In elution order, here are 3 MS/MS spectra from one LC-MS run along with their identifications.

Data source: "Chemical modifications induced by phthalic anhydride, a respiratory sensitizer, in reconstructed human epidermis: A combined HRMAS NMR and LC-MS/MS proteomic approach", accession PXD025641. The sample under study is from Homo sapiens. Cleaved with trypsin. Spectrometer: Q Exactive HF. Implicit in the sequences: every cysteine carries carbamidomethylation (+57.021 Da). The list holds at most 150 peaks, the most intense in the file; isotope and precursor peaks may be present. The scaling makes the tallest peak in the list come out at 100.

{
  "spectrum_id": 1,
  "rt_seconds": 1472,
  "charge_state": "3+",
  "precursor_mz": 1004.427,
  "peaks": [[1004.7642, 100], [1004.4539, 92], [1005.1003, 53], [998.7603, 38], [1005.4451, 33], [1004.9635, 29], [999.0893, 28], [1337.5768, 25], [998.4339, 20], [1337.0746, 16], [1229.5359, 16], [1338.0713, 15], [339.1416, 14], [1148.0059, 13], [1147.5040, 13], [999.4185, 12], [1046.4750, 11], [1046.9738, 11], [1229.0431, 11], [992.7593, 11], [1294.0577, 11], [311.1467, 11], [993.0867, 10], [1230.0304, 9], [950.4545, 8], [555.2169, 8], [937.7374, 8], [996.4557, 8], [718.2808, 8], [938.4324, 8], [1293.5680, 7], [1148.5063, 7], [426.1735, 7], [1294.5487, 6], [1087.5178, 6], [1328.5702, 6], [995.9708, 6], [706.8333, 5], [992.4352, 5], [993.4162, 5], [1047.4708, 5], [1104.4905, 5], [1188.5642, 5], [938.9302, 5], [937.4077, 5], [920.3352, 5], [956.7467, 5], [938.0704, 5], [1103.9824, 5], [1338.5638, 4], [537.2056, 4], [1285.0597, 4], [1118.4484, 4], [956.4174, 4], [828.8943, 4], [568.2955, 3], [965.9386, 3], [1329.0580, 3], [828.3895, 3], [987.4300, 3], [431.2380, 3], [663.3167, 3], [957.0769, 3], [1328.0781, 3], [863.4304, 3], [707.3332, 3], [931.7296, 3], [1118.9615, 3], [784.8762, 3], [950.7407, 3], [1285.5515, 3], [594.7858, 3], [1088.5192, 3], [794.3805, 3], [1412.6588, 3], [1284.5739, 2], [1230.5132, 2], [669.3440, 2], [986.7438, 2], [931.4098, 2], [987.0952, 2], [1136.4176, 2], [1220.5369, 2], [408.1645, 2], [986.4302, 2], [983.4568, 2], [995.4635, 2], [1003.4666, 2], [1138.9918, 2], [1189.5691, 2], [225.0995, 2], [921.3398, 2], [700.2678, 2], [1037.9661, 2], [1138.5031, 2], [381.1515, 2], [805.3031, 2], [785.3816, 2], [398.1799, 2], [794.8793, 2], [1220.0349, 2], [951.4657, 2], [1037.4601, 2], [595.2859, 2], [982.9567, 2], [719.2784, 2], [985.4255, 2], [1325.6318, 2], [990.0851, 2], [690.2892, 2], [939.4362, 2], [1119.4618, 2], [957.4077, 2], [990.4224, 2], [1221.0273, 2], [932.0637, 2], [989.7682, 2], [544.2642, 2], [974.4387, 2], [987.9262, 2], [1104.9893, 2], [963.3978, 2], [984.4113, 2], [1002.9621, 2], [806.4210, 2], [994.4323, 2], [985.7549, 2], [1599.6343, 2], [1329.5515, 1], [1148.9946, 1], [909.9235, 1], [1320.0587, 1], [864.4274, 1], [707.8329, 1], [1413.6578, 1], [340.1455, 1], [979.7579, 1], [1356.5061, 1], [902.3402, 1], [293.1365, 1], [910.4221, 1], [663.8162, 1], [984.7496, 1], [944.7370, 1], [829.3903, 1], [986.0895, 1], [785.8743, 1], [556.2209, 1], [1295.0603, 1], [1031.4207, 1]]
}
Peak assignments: prec-18(3+)+i at 998.76, prec-18(3+)+2i at 999.09, y25(2+)+i at 1337.58, prec-18(3+) at 998.43, y25(2+) at 1337.07, y23(2+)+i at 1229.54, y25(2+)+2i at 1338.07, b4 at 339.14, y22(2+)+i at 1148.01, y22(2+) at 1147.50, prec-18(3+)+3i at 999.42, y20(2+) at 1046.48, y20(2+)+i at 1046.97, y23(2+) at 1229.04, a4 at 311.15, y23(2+)+2i at 1230.03, y9 at 950.45, b6 at 555.22, y26(3+)+i at 937.74, b7 at 718.28, y18(2+) at 938.43, y24(2+) at 1293.57, y22(2+)+2i at 1148.51, b5 at 426.17, y10 at 1087.52, y25-17(2+) at 1328.57, y13(2+) at 706.83, y20(2+)+2i at 1047.47, y21(2+)+i at 1104.49, y11 at 1188.56, y18(2+)+i at 938.93, y26(3+) at 937.41, b9 at 920.34, y27(3+)+i at 956.75, y26(3+)+2i at 938.07, y21(2+) at 1103.98, y25(2+)+3i at 1338.56, b6-18 at 537.21, y24-17(2+) at 1285.06, y27(3+) at 956.42, y16(2+)+i at 828.89, y5 at 568.30, y16(2+) at 828.39, y4 at 431.24, y12(2+) at 663.32, y27(3+)+2i at 957.08, y25-18(2+) at 1328.08, y8 at 863.43, y13(2+)+i at 707.33, y15(2+) at 784.88, y24-17(2+)+i at 1285.55, y11(2+) at 594.79, y10+i at 1088.52, y13 at 1412.66, y6 at 669.34, b11 at 1136.42, y23-18(2+)+i at 1220.54, b5-18 at 408.16, y28(3+)+3i at 986.43, y11+i at 1189.57, HS internal at 225.10, b9+i at 921.34, b7-18 at 700.27, y20-18(2+)+i at 1037.97, y22-18(2+) at 1138.50, b8 at 805.30, y15(2+)+i at 785.38, a5 at 398.18, y23-18(2+) at 1220.03, y9+i at 951.47, y20-18(2+) at 1037.46, y11(2+)+i at 595.29, b7+i at 719.28, y28(3+) at 985.43, y12 at 1325.63, a7 at 690.29, y18(2+)+2i at 939.44, y27(3+)+3i at 957.41, y10(2+) at 544.26, y21(2+)+2i at 1104.99, y19-17(2+) at 994.43, y28(3+)+i at 985.75, b16 at 1599.63, y17(2+) at 909.92, y8+i at 864.43, y13(2+)+2i at 707.83, y13+i at 1413.66, b4+i at 340.15, b13 at 1356.51, b9-18 at 902.34, y17(2+)+i at 910.42, y12(2+)+i at 663.82, y16(2+)+2i at 829.39, y28(3+)+2i at 986.09, b6+i at 556.22, b20(2+) at 1031.42
Match: GSGHSEYSDSEGYSGVSHTHSGHTHGQAR (high)
Modifications: none
Formula: C122H175N43O48

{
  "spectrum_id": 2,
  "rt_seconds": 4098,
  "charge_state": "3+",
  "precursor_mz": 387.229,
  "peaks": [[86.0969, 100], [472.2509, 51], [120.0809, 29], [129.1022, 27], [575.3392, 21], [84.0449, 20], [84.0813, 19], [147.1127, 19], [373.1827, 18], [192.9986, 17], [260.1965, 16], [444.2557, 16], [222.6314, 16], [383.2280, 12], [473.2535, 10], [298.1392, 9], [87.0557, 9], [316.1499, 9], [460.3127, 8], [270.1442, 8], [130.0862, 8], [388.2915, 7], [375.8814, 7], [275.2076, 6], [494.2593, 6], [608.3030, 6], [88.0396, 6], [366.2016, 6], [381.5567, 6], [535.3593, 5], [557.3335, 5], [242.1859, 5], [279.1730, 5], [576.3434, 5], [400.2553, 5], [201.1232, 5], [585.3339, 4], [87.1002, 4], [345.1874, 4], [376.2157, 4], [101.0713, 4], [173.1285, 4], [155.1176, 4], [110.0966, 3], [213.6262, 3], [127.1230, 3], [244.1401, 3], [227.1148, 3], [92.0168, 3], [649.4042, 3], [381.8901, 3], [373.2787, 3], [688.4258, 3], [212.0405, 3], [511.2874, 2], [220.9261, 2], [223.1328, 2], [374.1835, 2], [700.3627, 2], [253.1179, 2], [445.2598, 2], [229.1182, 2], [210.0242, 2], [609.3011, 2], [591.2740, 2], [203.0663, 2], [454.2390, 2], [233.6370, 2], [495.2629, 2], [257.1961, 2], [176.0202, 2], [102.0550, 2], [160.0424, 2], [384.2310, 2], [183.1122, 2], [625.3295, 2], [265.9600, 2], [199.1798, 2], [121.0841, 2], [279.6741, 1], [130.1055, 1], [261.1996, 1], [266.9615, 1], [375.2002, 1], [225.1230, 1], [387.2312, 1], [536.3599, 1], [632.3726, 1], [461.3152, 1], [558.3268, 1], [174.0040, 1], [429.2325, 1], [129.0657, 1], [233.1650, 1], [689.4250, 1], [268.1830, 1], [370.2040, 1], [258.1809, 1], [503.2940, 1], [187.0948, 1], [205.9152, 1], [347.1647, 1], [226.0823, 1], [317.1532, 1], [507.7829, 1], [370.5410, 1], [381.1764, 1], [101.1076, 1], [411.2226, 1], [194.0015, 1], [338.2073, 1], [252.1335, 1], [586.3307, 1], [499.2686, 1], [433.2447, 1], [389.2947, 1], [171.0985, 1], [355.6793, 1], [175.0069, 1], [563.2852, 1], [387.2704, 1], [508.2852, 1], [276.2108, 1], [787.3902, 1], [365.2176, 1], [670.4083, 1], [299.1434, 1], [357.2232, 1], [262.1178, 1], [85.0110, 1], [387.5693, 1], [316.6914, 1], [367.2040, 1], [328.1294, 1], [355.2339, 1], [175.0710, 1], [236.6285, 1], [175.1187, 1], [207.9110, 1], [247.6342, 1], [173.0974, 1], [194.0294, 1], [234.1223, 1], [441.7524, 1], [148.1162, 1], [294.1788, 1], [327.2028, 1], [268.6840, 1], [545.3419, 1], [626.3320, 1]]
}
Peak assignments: immonium L/I at 86.10, b4 at 472.25, y1-18 at 129.10, y5 at 575.34, immonium E-18 at 84.04, immonium K-17 at 84.08, y1 at 147.11, b3 at 373.18, y2 at 260.20, a4 at 444.26, b4+i at 473.25, IDS-18 internal at 298.14, IDS internal at 316.15, y4 at 460.31, y1-17 at 130.09, immonium D at 88.04, y5-18 at 557.33, y2-18 at 242.19, y5+i at 576.34, SI internal at 201.12, b5 at 585.33, immonium L/I+i at 87.10, a3 at 345.19, SI-28 internal at 173.13, b2 at 244.14, b2-17 at 227.11, y3 at 373.28, y6 at 688.43, b3+i at 374.18, b6 at 700.36, a4+i at 445.26, EV internal at 229.12, DS internal at 203.07, b4-18 at 454.24, immonium E at 102.06, SI-18 internal at 183.11, y1-18+i at 130.11, y2+i at 261.20, y4+i at 461.32, IDSI internal at 429.23, y6+i at 689.43, b3(2+) at 187.09, IDS internal+i at 317.15, immonium K at 101.11, b7 at 787.39, y6-18 at 670.41, IDS-18 internal+i at 299.14, DS-28 internal at 175.07, b4(2+) at 236.63, y1+i at 148.12
Match: SREVIDSIIK (high)
Modifications: none
Formula: C50H90N14O17

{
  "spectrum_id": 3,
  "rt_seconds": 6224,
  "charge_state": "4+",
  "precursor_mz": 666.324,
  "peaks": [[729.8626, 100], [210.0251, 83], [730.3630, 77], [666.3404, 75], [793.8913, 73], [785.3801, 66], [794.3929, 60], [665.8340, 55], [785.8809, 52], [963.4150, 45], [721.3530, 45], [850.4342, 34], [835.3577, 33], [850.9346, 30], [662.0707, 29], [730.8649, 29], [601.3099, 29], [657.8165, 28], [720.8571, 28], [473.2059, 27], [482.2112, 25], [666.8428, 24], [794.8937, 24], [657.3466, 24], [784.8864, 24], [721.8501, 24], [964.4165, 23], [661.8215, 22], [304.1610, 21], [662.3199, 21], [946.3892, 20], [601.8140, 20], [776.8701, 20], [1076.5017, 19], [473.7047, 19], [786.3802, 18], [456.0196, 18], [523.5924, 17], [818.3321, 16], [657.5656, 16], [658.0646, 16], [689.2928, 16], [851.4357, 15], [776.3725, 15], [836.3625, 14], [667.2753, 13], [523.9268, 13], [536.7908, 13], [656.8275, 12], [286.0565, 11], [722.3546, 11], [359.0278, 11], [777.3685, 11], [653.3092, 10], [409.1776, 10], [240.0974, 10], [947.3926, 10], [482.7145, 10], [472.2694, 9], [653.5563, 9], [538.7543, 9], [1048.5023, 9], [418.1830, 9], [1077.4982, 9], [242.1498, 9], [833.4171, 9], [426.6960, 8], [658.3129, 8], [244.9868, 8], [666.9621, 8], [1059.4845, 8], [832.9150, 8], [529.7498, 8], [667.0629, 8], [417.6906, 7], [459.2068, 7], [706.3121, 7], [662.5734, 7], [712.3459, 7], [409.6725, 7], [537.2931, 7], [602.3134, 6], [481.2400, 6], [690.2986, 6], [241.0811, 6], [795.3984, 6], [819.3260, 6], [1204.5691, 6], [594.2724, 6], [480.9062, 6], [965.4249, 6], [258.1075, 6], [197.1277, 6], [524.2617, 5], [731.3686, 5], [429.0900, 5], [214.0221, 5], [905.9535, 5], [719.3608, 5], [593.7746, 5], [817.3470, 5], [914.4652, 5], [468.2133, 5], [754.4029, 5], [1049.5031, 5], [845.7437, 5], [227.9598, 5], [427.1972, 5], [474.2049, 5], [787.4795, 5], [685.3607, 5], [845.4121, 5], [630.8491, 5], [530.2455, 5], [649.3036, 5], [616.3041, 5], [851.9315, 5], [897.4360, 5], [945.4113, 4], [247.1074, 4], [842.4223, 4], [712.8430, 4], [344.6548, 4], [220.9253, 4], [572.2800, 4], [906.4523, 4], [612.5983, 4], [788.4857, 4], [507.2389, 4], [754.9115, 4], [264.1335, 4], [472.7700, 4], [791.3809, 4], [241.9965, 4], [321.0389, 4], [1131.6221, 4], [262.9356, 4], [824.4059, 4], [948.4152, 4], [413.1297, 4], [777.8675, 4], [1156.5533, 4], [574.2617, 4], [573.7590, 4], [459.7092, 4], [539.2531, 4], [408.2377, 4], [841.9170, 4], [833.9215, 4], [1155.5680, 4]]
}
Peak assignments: y11(2+) at 729.86, y11(2+)+i at 730.36, y12(2+) at 793.89, y12-17(2+) at 785.38, y12(2+)+i at 794.39, y12-17(2+)+i at 785.88, b7 at 963.42, y11-17(2+) at 721.35, y13(2+) at 850.43, b6 at 835.36, y13(2+)+i at 850.93, prec-17(4+) at 662.07, y11(2+)+2i at 730.86, y9(2+) at 601.31, y11-18(2+) at 720.86, b7-18(2+) at 473.21, b7(2+) at 482.21, y12(2+)+2i at 794.89, y12-18(2+) at 784.89, y11-17(2+)+i at 721.85, b7+i at 964.42, prec-18(4+) at 661.82, y2 at 304.16, prec-17(4+)+i at 662.32, b7-17 at 946.39, y9(2+)+i at 601.81, b8 at 1076.50, b7-18(2+)+i at 473.70, y12-17(2+)+2i at 786.38, b6-17 at 818.33, b5-17 at 689.29, y13(2+)+2i at 851.44, b6+i at 836.36, y8(2+) at 536.79, y10-18(2+) at 656.83, y11-17(2+)+2i at 722.35, b6-18(2+) at 409.18, EQ-18 internal at 240.10, b7-17+i at 947.39, b7(2+)+i at 482.71, y7(2+) at 472.27, b8(2+) at 538.75, a8 at 1048.50, b6(2+) at 418.18, b8+i at 1077.50, QL internal at 242.15, b8-18(2+) at 529.75, b5 at 706.31, prec-17(4+)+2i at 662.57, b6-17(2+) at 409.67, y8(2+)+i at 537.29, y9(2+)+2i at 602.31, b5-17+i at 690.30, y12(2+)+3i at 795.40, b9 at 1204.57, b9-17(2+) at 594.27, b7+2i at 965.42, EQ internal at 258.11, y11(2+)+3i at 731.37, y14-17(2+) at 905.95, b9-18(2+) at 593.77, b6-18 at 817.35, y14(2+) at 914.47, a8+i at 1049.50, y19(3+)+i at 845.74, b7-18(2+)+2i at 474.20, y5-17 at 685.36, y19(3+) at 845.41, y13(2+)+3i at 851.93, b7-18 at 945.41, y13-17(2+)+i at 842.42, b5-18(2+) at 344.65, y4-17 at 572.28, y14-17(2+)+i at 906.45, a2 at 264.13, y7(2+)+i at 472.77, b8(2+)+i at 539.25, y6(2+) at 408.24, y13-17(2+) at 841.92
Match: QYREEEQLQQEEEQLLREER (high)
Modifications: none
Formula: C110H176N34O43